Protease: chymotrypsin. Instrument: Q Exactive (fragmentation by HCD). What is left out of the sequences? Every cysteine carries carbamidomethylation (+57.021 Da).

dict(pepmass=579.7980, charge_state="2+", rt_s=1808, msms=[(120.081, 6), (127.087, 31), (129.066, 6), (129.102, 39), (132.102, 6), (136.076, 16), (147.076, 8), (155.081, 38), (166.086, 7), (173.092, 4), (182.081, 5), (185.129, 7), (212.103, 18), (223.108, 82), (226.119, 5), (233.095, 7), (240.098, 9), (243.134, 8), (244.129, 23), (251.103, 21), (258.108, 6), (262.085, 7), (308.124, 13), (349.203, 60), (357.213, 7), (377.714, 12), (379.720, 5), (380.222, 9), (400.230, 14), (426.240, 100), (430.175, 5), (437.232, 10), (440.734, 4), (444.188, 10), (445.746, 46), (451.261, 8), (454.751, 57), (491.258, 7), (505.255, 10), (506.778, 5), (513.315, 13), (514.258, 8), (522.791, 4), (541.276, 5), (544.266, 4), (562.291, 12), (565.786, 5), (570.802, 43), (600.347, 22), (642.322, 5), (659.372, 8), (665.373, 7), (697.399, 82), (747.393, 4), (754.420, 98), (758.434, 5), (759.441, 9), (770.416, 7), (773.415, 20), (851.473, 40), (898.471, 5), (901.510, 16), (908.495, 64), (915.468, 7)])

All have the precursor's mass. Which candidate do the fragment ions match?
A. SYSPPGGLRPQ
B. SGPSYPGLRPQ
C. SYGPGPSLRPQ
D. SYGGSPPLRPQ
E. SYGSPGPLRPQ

Answer: C (SYGPGPSLRPQ). How many b and y ions match? 8 for A, 5 for B, 16 for C, 11 for D and 11 for E.

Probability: 0.99
Marked peaks: 426.240 y8^2; 754.420 y7; 697.399 y6; 223.108 a2; 908.495 y9; 349.203 y6^2; 454.751 y9^2; 445.746 y9-H2O^2; 851.473 y8; 155.081 internal-GP; 127.087 internal-GP-CO; 244.129 y2; 600.347 y5; 251.103 b2; 212.103 internal-GPG; 136.076 Imm-Y; 400.230 y3; 513.315 y4; 308.124 b3; 377.714 y7^2; 444.188 b5-H2O; 147.076 y1; 915.468 b9; 233.095 b2-H2O; 129.066 y1-H2O; 226.119 y2-H2O